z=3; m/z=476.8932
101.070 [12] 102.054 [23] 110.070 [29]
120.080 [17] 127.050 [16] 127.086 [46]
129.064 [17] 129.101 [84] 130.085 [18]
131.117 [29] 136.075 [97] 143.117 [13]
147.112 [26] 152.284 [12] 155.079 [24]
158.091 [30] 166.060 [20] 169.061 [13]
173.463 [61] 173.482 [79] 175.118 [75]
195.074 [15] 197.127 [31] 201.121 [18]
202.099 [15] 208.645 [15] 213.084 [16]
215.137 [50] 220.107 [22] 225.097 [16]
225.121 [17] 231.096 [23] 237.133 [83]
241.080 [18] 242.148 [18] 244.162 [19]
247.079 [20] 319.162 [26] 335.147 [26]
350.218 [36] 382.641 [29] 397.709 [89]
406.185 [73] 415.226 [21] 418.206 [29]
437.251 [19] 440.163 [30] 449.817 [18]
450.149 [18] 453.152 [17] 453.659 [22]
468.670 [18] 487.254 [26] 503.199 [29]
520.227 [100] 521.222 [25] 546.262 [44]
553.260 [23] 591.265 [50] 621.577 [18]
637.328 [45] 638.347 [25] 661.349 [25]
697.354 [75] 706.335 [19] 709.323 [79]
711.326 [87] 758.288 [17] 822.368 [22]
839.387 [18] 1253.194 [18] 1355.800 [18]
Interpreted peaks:
- 175.118: y1 +R
- 335.147: y2 +C(cam)
- 406.185: y3 +A
- 520.227: y4 +N
- 591.265: y5 +A
- 237.133: b2 +VH
- 350.218: b3 +I
- 437.251: b4 +S
- 637.328: b6 +EA
- 158.091: y1-NH3
- 503.199: y4-NH3
- 102.054: imm E
- 110.070: imm H
Candidates, best first:
1. VHISEASNANAC(cam)R, probability 99%
Monoisotopic mass: 1427.6576 Da
Matched intensity: 26%
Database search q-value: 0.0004

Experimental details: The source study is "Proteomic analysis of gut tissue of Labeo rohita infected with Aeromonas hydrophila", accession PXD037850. Sample source (organism): Labeo rohita. The digesting enzyme was trypsin. The instrument in this experiment was Orbitrap Fusion; ions were fragmented by HCD.